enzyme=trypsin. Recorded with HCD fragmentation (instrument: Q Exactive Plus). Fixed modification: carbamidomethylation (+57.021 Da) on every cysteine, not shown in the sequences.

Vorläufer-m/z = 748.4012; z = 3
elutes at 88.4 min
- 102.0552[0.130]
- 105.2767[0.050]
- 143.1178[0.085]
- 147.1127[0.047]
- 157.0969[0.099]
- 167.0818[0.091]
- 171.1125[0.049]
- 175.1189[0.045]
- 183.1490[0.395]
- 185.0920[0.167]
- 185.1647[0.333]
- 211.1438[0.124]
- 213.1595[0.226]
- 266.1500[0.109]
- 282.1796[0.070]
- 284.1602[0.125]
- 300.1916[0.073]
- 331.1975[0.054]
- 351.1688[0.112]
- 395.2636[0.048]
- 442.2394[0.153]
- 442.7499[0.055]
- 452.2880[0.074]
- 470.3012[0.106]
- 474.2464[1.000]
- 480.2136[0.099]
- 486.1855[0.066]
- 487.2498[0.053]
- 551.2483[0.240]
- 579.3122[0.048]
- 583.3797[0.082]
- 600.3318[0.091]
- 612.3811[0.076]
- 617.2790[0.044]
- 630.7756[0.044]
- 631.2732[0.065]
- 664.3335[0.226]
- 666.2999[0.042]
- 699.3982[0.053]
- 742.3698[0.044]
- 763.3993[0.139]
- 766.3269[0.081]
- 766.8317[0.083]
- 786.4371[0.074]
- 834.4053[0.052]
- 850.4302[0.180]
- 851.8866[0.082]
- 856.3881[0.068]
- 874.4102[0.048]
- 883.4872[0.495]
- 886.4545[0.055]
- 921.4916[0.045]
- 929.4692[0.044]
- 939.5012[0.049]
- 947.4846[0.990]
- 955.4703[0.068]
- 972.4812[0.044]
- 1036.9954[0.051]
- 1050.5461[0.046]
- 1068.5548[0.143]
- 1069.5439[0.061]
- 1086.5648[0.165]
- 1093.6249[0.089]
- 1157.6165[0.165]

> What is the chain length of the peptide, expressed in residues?
Residue count: 22.

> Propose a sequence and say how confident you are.
VISLGIGDTTEPIPSVIAEGM[Oxidation]K, very high

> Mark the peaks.
y1+	147.11
y3+	351.17
y4+	480.21
y5+	551.25
y6+	664.33
y7+	763.40
y8+	850.43
y9+	947.48
y9++	474.25
y11+	1157.62
y11++	579.31
b2+	213.16
b3+	300.19
b5+	470.30
b6+	583.38
b11+	1086.56
y5-CH4SO+	487.25
y6-CH4SO+	600.33
y7-CH4SO+	699.40
y8-CH4SO+	786.44
y9-CH4SO+	883.49
y9-H2O+	929.47
y11-CH4SO+	1093.62
b3-H2O+	282.18
b4-H2O+	395.26
b5-H2O+	452.29
b11-H2O+	1068.55
a2+	185.16
internal-LG-CO	143.12
internal-PS-CO	157.10
internal-PS-H2O	167.08
internal-LG	171.11
internal-PI-CO	183.15
internal-PS	185.09
internal-PI	211.14
internal-PSV-H2O	266.15
internal-PSV	284.16
immonium E	102.06